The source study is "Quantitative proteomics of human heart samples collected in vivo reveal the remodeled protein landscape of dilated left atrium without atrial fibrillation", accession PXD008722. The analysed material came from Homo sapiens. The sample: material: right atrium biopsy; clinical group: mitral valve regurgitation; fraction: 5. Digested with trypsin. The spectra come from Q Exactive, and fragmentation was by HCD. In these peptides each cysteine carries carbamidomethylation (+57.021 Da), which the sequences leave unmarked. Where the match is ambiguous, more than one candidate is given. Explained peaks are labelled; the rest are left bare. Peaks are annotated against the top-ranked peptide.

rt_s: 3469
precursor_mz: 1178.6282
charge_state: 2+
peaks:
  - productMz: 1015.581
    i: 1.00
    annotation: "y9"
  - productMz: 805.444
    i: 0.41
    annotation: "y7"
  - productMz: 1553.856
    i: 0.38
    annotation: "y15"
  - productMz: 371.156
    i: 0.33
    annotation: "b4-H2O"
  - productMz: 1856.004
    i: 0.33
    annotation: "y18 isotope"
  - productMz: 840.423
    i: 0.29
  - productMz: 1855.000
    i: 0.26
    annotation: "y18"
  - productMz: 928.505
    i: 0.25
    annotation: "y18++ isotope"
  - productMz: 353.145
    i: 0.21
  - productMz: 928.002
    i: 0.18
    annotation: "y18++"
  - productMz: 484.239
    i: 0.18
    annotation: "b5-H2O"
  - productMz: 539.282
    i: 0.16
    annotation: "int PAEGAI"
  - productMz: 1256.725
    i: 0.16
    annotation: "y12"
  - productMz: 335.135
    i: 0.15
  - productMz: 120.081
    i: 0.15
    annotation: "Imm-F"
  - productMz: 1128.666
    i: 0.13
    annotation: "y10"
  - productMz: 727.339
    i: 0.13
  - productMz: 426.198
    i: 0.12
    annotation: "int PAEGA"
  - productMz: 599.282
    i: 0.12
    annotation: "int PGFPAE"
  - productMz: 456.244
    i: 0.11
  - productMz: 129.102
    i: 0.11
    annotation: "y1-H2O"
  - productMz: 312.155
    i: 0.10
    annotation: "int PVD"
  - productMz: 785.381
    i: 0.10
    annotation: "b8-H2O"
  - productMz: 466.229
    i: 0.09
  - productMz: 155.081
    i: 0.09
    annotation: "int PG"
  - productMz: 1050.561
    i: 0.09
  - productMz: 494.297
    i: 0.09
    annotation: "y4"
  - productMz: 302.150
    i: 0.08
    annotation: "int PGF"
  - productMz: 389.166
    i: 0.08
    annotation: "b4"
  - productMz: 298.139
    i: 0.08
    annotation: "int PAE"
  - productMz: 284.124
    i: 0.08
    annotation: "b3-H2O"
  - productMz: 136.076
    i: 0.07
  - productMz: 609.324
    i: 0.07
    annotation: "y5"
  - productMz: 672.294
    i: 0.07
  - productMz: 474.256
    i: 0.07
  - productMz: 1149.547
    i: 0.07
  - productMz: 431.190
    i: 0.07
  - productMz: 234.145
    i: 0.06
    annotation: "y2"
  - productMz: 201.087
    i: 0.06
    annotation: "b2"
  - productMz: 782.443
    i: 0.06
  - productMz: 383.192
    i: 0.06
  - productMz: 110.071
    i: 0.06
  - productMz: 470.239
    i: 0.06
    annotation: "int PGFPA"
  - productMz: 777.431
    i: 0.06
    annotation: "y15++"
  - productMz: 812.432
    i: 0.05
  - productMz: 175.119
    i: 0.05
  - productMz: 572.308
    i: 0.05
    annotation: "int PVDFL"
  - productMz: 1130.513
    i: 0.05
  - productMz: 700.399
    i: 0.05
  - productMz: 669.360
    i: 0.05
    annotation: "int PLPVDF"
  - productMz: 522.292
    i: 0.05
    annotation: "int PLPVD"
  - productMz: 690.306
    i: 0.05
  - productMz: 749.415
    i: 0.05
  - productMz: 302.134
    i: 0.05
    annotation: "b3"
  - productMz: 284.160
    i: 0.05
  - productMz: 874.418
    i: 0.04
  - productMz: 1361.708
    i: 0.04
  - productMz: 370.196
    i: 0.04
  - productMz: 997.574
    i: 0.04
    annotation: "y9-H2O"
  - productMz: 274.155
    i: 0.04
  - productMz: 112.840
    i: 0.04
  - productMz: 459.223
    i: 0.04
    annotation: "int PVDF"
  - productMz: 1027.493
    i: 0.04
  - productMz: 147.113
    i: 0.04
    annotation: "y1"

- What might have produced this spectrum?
  EATSIPGFPAEGAIPLPVDFLSK
Confidence in the match: almost certain, 99%
Could also be: -

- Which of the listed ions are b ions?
  b2, b3 and b4.